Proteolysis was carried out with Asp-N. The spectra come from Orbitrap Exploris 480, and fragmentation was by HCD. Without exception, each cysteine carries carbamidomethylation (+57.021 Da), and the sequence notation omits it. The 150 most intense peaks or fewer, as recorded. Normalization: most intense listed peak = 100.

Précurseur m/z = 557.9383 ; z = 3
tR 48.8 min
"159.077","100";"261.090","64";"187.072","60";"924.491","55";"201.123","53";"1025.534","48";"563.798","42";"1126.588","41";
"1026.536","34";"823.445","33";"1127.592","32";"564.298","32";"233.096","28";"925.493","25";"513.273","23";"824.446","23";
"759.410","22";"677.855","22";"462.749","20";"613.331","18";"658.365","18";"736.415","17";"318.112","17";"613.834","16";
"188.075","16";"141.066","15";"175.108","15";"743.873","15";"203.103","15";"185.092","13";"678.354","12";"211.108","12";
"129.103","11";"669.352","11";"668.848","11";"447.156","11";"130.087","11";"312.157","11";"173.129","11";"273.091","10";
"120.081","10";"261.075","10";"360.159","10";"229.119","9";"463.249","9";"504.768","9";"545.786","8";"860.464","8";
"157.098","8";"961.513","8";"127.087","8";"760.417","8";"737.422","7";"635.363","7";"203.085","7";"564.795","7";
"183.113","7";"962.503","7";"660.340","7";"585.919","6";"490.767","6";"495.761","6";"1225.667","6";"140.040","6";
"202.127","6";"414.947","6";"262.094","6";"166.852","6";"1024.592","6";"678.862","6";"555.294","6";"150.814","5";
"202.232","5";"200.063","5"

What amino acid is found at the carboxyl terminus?
F = phenylalanine.

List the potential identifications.
DAMEVTTTSTRQGKF, very high, 99%

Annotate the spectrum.
635.363 y5
736.415 y6 +T
823.445 y7 +S
924.491 y8 +T
462.749 y8^2+
1025.534 y9 +T
513.273 y9^2+
1126.588 y10 +T
563.798 y10^2+
1225.667 y11 +V
613.331 y11^2+
677.855 y12^2+ +E
187.072 b2 +DA
318.112 b3 +M
447.156 b4 +E
668.848 y12-H2O^2+
159.077 a2
173.129 internal VT-CO
175.108 internal TT-CO
183.113 internal VT-H2O
185.092 internal TT-H2O
201.123 internal VT
203.085 internal AM
203.103 internal TT
211.108 internal EV-H2O
229.119 internal EV
233.096 internal ME-CO
261.090 internal ME
360.159 internal MEV
120.081 imm(F)
188.075 b2 isotope
202.127 internal VT isotope
262.094 internal ME isotope
463.249 y8^2+ isotope
564.298 y10^2+ isotope
564.795 y10^2+ 2nd isotope
613.834 y11^2+ isotope
669.352 y12-H2O^2+ isotope
678.354 y12^2+ isotope
737.422 y6 isotope
824.446 y7 isotope
925.493 y8 isotope
1026.536 y9 isotope
1127.592 y10 isotope